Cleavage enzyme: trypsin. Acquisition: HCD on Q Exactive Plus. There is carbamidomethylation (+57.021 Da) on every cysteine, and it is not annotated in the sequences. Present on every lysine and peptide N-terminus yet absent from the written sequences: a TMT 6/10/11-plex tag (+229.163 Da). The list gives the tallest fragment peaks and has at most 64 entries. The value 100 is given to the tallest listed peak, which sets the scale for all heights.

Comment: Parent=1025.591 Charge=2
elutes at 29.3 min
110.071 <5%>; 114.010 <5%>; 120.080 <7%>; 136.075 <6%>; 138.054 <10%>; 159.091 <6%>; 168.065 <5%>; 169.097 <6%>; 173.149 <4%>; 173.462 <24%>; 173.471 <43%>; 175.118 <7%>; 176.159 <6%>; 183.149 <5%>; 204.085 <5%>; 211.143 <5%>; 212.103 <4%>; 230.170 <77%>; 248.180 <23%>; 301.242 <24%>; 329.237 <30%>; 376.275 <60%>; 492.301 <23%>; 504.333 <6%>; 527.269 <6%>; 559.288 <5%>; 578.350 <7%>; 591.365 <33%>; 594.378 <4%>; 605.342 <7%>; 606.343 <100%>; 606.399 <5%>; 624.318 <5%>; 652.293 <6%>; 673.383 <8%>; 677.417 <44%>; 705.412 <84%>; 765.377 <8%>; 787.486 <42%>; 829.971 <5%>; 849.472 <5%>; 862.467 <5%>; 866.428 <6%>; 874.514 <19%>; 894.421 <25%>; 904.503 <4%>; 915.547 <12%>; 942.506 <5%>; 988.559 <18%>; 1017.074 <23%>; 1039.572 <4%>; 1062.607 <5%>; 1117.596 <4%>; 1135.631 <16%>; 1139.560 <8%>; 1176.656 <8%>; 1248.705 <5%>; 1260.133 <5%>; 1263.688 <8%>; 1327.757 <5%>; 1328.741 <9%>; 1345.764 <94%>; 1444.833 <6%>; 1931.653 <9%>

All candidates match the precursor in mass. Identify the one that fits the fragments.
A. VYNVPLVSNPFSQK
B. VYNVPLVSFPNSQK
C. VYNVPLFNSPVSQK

C
A count of matched b and y ions gives 13 for A, 13 for B and 19 for C.

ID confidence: confident
Annotation: 376.275 y1; 504.333 y2; 591.365 y3; 787.486 y5; 874.514 y6; 988.559 y7; 1135.631 y8; 1248.705 y9; 1345.764 y10; 673.383 y10++; 1444.833 y11; 329.237 b1; 492.301 b2; 606.343 b3; 705.412 b4; 915.547 b6; 1062.607 b7; 1176.656 b8; 1263.688 b9; 1327.757 y10-H2O; 1328.741 y10-NH3; 301.242 a1; 578.350 a3; 677.417 a4; 1017.074 prec-NH3++; 183.149 int(PL-CO); 211.143 int(PL); 559.288 int(PLFNS); 120.080 immonium F; 136.075 immonium Y; 230.170 tag ion